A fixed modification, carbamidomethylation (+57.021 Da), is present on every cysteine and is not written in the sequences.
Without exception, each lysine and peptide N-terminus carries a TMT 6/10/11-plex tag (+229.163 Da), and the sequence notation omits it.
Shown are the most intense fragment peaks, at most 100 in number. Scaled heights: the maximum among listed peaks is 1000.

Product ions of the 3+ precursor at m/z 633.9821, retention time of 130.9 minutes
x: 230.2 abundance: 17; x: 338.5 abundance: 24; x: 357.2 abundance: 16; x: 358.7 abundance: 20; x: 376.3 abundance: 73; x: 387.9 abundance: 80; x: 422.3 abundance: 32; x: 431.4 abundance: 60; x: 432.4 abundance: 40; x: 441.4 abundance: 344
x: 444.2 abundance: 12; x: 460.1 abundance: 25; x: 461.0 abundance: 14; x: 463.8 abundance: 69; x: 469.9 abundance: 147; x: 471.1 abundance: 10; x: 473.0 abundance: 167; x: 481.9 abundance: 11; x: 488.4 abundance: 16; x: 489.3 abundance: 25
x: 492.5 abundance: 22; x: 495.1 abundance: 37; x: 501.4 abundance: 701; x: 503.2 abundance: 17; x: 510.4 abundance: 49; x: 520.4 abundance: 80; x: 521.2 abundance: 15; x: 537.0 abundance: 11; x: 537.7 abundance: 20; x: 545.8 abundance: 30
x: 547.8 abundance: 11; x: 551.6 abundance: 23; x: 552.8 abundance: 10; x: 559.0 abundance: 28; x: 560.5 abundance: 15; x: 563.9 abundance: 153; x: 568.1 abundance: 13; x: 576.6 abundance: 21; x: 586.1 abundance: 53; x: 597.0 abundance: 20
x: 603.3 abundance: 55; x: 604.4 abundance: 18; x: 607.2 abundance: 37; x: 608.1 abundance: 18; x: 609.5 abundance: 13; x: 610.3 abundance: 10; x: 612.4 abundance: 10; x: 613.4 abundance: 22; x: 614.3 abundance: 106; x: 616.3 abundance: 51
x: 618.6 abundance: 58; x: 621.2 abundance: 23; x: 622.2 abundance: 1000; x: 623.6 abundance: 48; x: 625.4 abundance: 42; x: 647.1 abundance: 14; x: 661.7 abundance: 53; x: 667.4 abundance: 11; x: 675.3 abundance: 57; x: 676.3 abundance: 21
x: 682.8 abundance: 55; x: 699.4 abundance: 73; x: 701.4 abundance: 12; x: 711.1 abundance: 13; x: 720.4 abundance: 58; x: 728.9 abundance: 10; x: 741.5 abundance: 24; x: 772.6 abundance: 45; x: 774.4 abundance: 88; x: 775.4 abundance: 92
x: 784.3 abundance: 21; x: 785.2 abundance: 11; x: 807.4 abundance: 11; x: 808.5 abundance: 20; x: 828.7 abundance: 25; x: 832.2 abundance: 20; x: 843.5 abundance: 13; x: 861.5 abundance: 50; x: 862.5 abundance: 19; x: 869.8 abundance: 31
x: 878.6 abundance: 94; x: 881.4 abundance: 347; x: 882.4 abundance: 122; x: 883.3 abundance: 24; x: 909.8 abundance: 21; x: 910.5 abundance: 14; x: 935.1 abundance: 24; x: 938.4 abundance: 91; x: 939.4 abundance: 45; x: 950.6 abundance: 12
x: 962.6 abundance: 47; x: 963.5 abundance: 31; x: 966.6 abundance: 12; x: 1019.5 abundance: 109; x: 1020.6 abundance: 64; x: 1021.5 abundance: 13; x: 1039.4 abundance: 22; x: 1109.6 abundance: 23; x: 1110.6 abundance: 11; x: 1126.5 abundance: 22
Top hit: LQGFVSTGPPQDSGHSG (very high, 99%)
PTMs: only the fixed ones; Chemical formula: C79[13C]4H127N22[15N]O28; Monoisotopic mass: 1898.9325 Da; Error: -4.2 ppm; Bond coverage: 6 of 16; Observed mass: 1898.924 Da
Interpreted peaks: 501.4 [b(8)-H2O++] | 881.4 [y(9)+] | 441.4 [y(9)++] | 563.9 [y(12)++] | 469.9 [y(10)++] | 882.4 [y(9)+ iso1] | 1019.5 [b(8)+] | 938.4 [y(10)+] | 774.4 [b(5)+] | 1020.6 [b(8)+ iso1] | 675.3 [b(4)+] | 861.5 [b(6)+] | 962.6 [b(7)+] | 939.4 [y(10)+ iso1] | 963.5 [b(7)+ iso1] | 1126.5 [y(12)+] | 613.4 [y(13)++] | 1039.4 [y(11)+] | 676.3 [b(4)+ iso1] | 784.3 [y(8)+] | 862.5 [b(6)+ iso1] | 785.2 [y(8)+ iso1]

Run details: The origin of the sample is Rattus norvegicus. Recorded for this sample: strain: Han Wistar (RjHan:WI); time: 12 weeks on diet; diet: CDAA and CSAA animals mixed in one TMT plex. Peptides were generated by digestion with trypsin. Acquisition details: instrument Orbitrap Fusion Lumos, fragmentation CID. Fragment masses are of low resolution, good to about 0.5 m/z.